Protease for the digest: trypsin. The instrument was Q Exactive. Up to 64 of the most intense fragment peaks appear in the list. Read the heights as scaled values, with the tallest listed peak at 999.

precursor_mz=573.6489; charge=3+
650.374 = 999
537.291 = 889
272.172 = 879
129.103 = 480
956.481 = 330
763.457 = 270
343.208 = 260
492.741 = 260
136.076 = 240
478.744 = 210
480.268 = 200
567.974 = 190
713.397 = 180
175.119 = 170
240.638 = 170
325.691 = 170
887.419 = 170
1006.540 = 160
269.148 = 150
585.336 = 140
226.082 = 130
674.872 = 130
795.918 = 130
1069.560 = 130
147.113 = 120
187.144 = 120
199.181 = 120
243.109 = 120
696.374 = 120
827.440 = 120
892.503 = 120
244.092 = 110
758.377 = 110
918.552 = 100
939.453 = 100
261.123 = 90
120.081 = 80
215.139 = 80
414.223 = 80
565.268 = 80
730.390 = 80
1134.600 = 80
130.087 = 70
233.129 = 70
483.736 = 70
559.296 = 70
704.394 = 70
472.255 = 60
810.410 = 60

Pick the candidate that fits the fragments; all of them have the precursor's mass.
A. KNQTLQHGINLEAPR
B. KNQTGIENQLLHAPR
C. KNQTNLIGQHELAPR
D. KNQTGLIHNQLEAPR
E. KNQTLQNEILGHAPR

E, that is, KNQTLQNEILGHAPR. Totals of matched b and y ions: 10 for A, 8 for B, 8 for C, 13 for D and 23 for E.

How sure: firm
Peak identities: 175.119 = y1, 187.144 = int TL-CO, 215.139 = int TL, 226.082 = int NE-H2O, 240.638 = y4^2+, 243.109 = int NQ, 244.092 = int NE, 269.148 = y5^2+, 272.172 = y2, 325.691 = y6^2+, 343.208 = y3, 414.223 = b7^2+, 472.255 = b4, 478.744 = b8^2+, 480.268 = y4, 537.291 = y5, 559.296 = y10-NH3^2+, 567.974 = prec-NH3^3+, 585.336 = b5, 650.374 = y6, 674.872 = y12^2+, 696.374 = b6-NH3, 713.397 = b6, 730.390 = y13-NH3^2+, 763.457 = y7, 795.918 = y14^2+, 810.410 = b7-NH3, 827.440 = b7, 892.503 = y8, 939.453 = b8-NH3, 956.481 = b8, 1006.540 = y9, 1069.560 = b9, 1134.600 = y10